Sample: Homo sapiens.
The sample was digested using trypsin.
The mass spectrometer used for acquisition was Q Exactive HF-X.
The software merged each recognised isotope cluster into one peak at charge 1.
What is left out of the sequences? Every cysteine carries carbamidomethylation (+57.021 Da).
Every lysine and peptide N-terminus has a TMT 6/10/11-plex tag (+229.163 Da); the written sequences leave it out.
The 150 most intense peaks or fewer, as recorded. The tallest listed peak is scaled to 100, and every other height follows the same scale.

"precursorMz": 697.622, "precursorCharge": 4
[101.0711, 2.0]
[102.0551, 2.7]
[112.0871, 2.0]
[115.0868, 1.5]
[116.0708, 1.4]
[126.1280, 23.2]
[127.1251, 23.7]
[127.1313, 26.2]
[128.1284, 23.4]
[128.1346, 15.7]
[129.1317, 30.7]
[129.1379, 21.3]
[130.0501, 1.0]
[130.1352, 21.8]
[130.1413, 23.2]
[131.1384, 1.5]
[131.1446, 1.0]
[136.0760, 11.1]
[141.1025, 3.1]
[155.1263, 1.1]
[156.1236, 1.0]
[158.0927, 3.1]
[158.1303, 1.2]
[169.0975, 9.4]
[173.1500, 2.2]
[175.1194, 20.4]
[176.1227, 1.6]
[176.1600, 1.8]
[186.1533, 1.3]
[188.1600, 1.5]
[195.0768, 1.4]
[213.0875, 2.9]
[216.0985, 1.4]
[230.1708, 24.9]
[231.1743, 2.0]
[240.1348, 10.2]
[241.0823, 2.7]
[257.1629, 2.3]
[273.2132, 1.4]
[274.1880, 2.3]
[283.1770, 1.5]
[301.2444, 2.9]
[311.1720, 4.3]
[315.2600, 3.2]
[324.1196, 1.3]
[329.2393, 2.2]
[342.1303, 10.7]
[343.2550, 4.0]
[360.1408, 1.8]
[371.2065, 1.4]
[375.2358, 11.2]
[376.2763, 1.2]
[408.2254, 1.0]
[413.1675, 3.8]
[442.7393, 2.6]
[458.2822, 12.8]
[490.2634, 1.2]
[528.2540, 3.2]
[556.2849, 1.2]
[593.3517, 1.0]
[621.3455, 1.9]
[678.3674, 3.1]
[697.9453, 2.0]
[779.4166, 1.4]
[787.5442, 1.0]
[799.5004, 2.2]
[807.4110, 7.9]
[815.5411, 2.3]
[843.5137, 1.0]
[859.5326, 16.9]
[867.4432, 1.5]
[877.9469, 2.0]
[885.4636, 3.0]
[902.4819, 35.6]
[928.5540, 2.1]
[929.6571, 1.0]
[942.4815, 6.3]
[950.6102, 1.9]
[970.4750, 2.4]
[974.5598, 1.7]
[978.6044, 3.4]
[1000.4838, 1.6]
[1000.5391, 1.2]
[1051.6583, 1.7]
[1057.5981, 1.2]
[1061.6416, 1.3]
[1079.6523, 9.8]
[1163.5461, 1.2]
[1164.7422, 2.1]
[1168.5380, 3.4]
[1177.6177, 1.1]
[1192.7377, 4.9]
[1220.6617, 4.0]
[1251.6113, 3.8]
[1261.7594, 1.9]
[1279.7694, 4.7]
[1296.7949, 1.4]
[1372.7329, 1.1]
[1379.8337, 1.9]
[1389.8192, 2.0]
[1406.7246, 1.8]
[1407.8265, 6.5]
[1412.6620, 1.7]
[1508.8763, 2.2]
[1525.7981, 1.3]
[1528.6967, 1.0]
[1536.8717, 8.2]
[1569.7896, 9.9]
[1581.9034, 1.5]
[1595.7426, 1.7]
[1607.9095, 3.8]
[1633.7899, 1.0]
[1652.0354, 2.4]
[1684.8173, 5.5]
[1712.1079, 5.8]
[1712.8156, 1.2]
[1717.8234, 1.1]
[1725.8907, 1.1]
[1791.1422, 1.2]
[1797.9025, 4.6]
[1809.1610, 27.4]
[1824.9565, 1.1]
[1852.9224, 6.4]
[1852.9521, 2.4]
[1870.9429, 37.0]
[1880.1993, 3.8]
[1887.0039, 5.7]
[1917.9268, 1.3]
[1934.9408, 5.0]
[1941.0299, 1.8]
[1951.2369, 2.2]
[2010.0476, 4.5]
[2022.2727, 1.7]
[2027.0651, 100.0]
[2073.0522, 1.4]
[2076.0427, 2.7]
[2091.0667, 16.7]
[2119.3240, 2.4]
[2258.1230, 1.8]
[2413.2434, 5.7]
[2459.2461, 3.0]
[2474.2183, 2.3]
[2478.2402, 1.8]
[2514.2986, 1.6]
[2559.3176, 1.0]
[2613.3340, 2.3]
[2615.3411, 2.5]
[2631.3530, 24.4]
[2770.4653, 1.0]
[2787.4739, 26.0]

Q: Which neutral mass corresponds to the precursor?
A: 2786.459 Da, found by subtracting 1.00728 from the m/z and multiplying the difference by 4.

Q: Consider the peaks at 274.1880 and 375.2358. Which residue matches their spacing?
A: A difference of 101.0478 is observed; it matches threonine (T), residue mass 101.0477.

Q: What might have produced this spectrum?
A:
  VEKYTISQEAYDQRQDTVR	0.99

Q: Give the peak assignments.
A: {"101.0711": "imm Q", "102.0551": "imm E", "112.0871": "imm R-NH3", "126.1280": "tag reporter", "127.1251": "tag reporter", "127.1313": "tag reporter", "128.1284": "tag reporter", "128.1346": "tag reporter", "129.1317": "tag reporter", "129.1379": "tag reporter", "130.1352": "tag reporter", "130.1413": "tag reporter", "131.1384": "tag reporter", "131.1446": "tag reporter", "136.0760": "imm Y", "158.0927": "y1-NH3+", "175.1194": "y1+", "176.1227": "y1+ isotope", "230.1708": "tag ion", "231.1743": "tag ion isotope", "257.1629": "y2-NH3+", "274.1880": "y2+", "301.2444": "a1+", "329.2393": "b1+", "375.2358": "y3+", "442.7393": "y7-H2O++", "458.2822": "b2+", "490.2634": "y4+", "528.2540": "internal-DQRQ", "787.5442": "a3+", "815.5411": "b3+", "885.4636": "y7-NH3+", "902.4819": "y7+", "950.6102": "a4+", "978.6044": "b4+", "1000.4838": "y8-NH3+", "1051.6583": "a5+", "1061.6416": "b5-H2O+", "1079.6523": "b5+", "1163.5461": "y9-NH3+", "1164.7422": "a6+", "1192.7377": "b6+", "1251.6113": "y10+", "1261.7594": "b7-H2O+", "1279.7694": "b7+", "1379.8337": "a8+", "1389.8192": "b8-H2O+", "1407.8265": "b8+", "1508.8763": "a9+", "1536.8717": "b9+", "1595.7426": "y13+", "1607.9095": "b10+", "2413.2434": "b16+", "2459.2461": "y18+", "2514.2986": "b17+", "2787.4739": "p+"}

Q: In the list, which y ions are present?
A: y1, y2, y3, y4, y7, y10, y13 and y18.

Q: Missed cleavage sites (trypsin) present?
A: 2: after K3 and R14.

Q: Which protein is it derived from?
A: Tubulin-folding cofactor B (TBCB, Q99426), residues 104 to 122.

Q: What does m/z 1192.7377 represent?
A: The signal at m/z 1192.7377 is annotated b6+: the first 6 residues (VEKYTI), charge 1+.